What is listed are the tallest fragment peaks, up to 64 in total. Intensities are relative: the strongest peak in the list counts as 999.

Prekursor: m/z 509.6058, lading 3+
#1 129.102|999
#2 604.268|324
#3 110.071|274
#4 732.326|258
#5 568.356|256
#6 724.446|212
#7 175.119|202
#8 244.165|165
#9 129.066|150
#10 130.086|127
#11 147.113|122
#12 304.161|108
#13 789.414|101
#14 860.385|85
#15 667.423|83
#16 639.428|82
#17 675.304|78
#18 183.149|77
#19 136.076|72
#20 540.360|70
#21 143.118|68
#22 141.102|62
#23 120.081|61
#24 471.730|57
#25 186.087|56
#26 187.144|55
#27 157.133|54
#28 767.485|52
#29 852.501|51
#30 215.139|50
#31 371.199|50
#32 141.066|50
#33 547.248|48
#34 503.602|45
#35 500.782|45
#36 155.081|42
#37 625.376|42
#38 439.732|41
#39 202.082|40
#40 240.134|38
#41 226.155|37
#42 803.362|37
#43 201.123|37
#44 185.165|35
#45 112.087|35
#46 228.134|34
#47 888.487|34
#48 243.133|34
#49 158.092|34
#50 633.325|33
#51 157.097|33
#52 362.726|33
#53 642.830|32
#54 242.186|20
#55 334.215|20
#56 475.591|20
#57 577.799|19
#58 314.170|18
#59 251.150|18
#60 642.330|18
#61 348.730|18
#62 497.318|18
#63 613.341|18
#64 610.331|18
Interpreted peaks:
  175.119 y1
  304.161 y2
  547.248 y4
  604.268 y5
  675.304 y6
  732.326 y7
  803.362 y8
  860.385 y9
  497.318 b5
  568.356 b6
  667.423 b7
  334.215 b7(2+)
  724.446 b8
  362.726 b8(2+)
  852.501 b10
  158.092 y1-NH3
  540.360 a6
  639.428 a7
  503.602 precursor-H2O(3+)
  186.087 int GAG
  228.134 int VGA
  112.087 imm(R-NH3)
Likeliest peptide: LRVGAAVGAGAGNEER - 0.99
Elemental formula: C62H107N23O22; Monoisotopic mass: 1525.7961 Da; Error: -0.3 ppm; Cleavages seen: 10 of 15; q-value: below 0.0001; Residues the ladder does not order: L1-A5, N13-E14

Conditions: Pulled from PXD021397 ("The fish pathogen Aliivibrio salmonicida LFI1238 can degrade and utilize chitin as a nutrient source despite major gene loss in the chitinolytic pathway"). organism=Aliivibrio salmonicida LFI1238. Sample conditions: strain: LFI1238; medium: minimal medium with 1% beta-chitin as sole carbon source; time: mid-exponential phase. Protease for the digest: trypsin. Instrument used: Q Exactive. Fragmentation used: HCD.